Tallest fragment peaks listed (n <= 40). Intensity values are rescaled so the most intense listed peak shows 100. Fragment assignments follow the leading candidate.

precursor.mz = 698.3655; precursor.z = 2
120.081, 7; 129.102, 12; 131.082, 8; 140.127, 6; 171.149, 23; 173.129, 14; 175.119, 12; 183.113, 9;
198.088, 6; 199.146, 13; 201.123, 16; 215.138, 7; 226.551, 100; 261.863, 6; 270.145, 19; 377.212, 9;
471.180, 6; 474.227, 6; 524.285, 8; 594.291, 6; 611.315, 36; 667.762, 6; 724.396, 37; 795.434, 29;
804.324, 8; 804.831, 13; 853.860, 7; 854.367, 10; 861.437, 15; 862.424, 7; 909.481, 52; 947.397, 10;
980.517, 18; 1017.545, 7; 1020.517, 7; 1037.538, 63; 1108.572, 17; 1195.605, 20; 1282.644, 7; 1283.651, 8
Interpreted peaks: 120.081 [imm. F], 173.129 [a2], 175.119 [y1], 183.113 [b2-H2O], 201.123 [b2], 270.145 [b3-H2O], 377.212 [y3], 524.285 [y4], 594.291 [y5-NH3], 611.315 [y5], 724.396 [y6], 795.434 [y7], 909.481 [y8], 980.517 [y9], 1020.517 [y10-NH3], 1037.538 [y10], 1108.572 [y11], 1195.605 [y12], 1282.644 [y13], 1283.651 [y13 M+1]
Proposed peptides:
* LSSAGANALSFTTR, high
Mods: none
Mass error: +0.8 ppm
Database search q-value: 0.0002
Order not shown by the fragments: none

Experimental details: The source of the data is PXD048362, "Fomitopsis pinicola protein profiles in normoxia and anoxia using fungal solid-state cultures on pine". Source organism: Fomitopsis pinicola. Digestion was done with trypsin. Analysis was carried out on Orbitrap Exploris 480.